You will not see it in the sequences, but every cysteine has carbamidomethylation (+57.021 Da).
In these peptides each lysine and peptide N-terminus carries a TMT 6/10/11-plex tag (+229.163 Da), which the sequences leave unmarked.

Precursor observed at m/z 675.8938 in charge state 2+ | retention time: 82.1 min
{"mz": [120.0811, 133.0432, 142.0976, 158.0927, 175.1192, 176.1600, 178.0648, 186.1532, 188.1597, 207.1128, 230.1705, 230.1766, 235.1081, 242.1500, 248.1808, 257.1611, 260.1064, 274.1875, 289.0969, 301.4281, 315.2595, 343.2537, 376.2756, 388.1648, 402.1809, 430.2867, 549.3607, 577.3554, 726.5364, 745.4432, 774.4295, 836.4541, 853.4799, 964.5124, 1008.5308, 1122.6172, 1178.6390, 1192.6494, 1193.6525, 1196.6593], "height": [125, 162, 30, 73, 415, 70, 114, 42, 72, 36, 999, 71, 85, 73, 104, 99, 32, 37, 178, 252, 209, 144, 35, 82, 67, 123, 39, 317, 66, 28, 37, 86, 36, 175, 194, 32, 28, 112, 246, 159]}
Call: ISFVCQIVR 0.99
Chemical formula: C58[13C]4H104N15[15N]O15S; Matched intensity: 64%; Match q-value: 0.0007; Protein match: Dedicator of cytokinesis protein 1 (Dock1, Q8BUR4); Protein positions: 295-303; Species: Mus musculus; Precursor neutral mass: 1349.773 Da
Fragment matches:
| m/z | ion |
|---|---|
| 175.12 | y1+ |
| 274.19 | y2+ |
| 774.43 | y6+ |
| 1008.53 | y8+ |
| 343.25 | b1+ |
| 430.29 | b2+ |
| 577.36 | b3+ |
| 836.45 | b5+ |
| 964.51 | b6+ |
| 158.09 | y1-NH3+ |
| 257.16 | y2-NH3+ |
| 315.26 | a1+ |
| 549.36 | a3+ |
| 388.16 | internal VCQ |
| 402.18 | internal CQI |
| 120.08 | Imm-F |
| 133.04 | Imm-C(cam) |
| 230.17 | cleaved tag |

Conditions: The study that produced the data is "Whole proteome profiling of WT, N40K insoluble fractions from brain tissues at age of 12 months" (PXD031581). Sample species: Mus musculus. Recorded for this sample: run type: fraction series; material: hippocampus; time: 12 months of age; extract: RIPA-insoluble fraction (8 M urea, 2% SDS); tmt mix: wild type and N40K transgenic; fraction: 35. The digesting enzyme was trypsin. Instrument used: Q Exactive HF. Fragmentation used: HCD.